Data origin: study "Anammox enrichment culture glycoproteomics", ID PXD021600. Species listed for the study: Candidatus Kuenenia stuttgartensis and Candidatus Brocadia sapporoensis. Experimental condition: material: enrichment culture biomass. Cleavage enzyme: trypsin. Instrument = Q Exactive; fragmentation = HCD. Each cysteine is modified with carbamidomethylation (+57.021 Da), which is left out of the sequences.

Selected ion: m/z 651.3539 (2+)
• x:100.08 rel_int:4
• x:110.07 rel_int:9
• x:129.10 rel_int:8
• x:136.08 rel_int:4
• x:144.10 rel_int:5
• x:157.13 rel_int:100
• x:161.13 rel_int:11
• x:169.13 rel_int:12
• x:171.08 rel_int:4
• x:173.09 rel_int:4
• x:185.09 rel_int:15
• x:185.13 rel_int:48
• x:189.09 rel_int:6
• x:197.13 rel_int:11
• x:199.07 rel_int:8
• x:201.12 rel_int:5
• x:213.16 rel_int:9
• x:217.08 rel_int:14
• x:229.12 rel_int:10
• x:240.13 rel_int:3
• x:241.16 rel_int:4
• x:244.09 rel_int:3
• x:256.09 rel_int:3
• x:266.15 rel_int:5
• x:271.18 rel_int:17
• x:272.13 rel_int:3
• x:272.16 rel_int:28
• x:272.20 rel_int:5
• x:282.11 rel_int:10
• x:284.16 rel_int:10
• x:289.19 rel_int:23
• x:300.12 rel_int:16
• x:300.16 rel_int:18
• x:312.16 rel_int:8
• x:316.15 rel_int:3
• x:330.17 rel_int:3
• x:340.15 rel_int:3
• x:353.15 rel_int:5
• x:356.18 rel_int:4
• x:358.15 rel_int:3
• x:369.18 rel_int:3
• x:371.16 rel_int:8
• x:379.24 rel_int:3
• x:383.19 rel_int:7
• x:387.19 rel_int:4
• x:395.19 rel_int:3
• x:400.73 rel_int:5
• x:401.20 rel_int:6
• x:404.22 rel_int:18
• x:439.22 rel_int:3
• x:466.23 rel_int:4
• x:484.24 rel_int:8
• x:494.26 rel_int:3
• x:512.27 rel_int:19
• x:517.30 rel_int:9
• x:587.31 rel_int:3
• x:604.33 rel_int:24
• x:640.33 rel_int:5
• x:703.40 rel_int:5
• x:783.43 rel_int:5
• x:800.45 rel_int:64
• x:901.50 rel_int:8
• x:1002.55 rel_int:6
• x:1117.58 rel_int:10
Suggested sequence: unassigned
Observed mass: 1300.693 Da